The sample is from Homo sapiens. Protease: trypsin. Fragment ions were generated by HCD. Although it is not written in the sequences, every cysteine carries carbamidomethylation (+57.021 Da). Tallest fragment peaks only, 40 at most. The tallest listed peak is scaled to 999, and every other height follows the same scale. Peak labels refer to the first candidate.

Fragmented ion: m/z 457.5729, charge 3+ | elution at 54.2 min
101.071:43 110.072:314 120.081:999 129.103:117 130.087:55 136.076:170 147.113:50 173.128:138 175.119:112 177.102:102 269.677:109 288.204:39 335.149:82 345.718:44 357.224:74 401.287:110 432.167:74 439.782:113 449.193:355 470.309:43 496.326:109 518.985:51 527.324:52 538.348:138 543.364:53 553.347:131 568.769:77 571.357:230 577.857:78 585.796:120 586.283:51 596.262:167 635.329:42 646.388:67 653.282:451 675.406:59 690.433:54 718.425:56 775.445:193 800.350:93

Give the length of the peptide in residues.
11 amino acid residues.

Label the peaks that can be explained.
imm F	120.081
a2	173.128
y1	175.119
y2	335.149
b3	357.224
y3-NH3	432.167
y3	449.193
b4	470.309
a5	543.364
b5-H2O	553.347
b5	571.357
y9²⁺	585.796
y4	596.262
y10²⁺	635.329
y5	653.282
a6	690.433
b6	718.425
b7	775.445
y6	800.350

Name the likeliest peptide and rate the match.
TVRITFGFNCR
ID confidence: 0.99